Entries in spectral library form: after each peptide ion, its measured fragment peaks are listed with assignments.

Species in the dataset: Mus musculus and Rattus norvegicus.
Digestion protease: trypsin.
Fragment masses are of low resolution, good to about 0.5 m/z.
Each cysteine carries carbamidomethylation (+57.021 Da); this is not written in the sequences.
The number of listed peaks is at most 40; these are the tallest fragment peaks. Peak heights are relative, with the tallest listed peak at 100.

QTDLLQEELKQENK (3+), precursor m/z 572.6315
261.15	10	y2
345.22	8	b3
346.15	10	?
380.22	10	y6(2+)
413.22	11	?
435.94	7	y7-H2O(2+)
440.22	12	b4-H2O
441.22	28	b4-NH3
482.21	5	?
500.40	9	y8-H2O(2+) or y4-H2O
501.36	5	?
509.32	20	y8(2+)
518.37	10	y4
525.30	9	?
526.39	6	?
527.39	6	?
532.47	8	?
536.36	6	?
537.39	5	?
542.17	5	?
543.39	6	a5
546.97	5	?
612.53	5	?
629.86	100	y10(2+)
646.33	13	y5
681.42	9	b6-H2O
686.46	14	y11(2+)
705.46	5	?
707.20	5	?
719.48	22	b12-H2O(2+)
744.00	35	y12(2+)
759.52	8	y6
776.68	10	b13-H2O(2+)
785.55	11	b13(2+) or y13-H2O(2+)
794.55	9	y13(2+)
810.52	6	b7-H2O
850.14	13	?
888.59	5	y7
939.53	9	b8-H2O
1052.66	6	b9-H2O
Confidence: near certain, 99%